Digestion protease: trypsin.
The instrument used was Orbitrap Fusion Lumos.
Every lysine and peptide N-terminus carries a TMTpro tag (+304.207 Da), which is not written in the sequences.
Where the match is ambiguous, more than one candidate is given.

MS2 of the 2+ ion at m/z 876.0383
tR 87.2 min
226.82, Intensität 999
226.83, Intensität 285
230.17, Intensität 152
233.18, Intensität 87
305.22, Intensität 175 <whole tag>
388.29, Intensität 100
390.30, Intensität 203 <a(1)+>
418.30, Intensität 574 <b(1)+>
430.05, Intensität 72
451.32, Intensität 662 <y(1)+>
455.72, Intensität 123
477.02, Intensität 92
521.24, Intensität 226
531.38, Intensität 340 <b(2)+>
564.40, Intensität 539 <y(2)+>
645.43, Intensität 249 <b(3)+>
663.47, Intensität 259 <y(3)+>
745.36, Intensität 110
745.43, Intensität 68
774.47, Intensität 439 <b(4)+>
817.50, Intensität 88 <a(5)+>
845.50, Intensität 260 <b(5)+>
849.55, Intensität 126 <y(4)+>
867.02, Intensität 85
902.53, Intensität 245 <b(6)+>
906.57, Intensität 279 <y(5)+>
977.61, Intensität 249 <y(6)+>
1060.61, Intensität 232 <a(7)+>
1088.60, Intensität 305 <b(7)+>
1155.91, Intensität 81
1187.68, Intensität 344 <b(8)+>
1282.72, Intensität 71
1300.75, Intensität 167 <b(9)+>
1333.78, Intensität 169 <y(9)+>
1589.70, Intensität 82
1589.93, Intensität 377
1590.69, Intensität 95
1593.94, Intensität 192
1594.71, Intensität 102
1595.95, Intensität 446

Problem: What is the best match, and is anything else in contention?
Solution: LLNEAGWVLK (99%)

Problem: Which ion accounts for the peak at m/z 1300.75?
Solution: Identity of m/z 1300.75: b(9)+ - the first 9 residues (LLNEAGWVL), charge 1+.

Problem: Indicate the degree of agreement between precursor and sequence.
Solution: The error is -1.0 ppm relative to the theoretical m/z of 876.0392.

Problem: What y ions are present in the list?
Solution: y1, y2, y3, y4, y5, y6 and y9.

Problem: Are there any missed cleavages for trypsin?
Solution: Count: 0.